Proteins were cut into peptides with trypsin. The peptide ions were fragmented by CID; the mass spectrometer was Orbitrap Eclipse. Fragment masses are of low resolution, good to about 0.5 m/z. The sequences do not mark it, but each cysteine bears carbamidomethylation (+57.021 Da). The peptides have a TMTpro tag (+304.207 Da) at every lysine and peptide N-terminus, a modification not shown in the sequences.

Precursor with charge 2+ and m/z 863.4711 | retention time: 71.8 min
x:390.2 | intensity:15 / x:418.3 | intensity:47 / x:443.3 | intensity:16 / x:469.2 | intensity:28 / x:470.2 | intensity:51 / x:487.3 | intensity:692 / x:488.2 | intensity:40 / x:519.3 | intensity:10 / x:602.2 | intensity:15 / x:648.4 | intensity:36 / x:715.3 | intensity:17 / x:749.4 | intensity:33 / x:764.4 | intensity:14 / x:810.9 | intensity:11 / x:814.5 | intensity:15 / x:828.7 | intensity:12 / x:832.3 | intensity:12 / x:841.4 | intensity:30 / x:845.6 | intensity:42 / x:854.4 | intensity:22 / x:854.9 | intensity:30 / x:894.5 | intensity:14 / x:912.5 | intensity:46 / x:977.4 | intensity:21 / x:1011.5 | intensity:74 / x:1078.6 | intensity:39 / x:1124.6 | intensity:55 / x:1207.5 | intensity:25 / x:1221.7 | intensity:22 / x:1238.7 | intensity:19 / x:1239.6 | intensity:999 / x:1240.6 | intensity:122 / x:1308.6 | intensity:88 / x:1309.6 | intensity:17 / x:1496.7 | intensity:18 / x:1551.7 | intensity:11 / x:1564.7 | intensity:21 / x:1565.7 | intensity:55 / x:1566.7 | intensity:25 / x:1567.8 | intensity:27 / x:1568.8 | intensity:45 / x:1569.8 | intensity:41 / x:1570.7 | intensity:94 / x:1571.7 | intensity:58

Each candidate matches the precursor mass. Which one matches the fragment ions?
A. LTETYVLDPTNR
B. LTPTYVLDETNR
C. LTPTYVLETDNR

Option A. Matched fragment ions of the b and y series: 18 for A, 6 for B and 6 for C.

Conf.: firm, 99%
Marked peaks: 418.3 = b1, 469.2 = y4-H2O, 470.2 = y4-NH3, 487.3 = y4, 488.2 = y4 13C, 519.3 = b2, 602.2 = y5, 648.4 = b3, 749.4 = b4, 854.4 = p-H2O^2, 894.5 = b5-H2O, 912.5 = b5, 977.4 = y8, 1011.5 = b6, 1078.6 = y9, 1124.6 = b7, 1207.5 = y10, 1221.7 = b8-H2O, 1239.6 = b8, 1240.6 = b8 13C, 1308.6 = y11, 1309.6 = y11 13C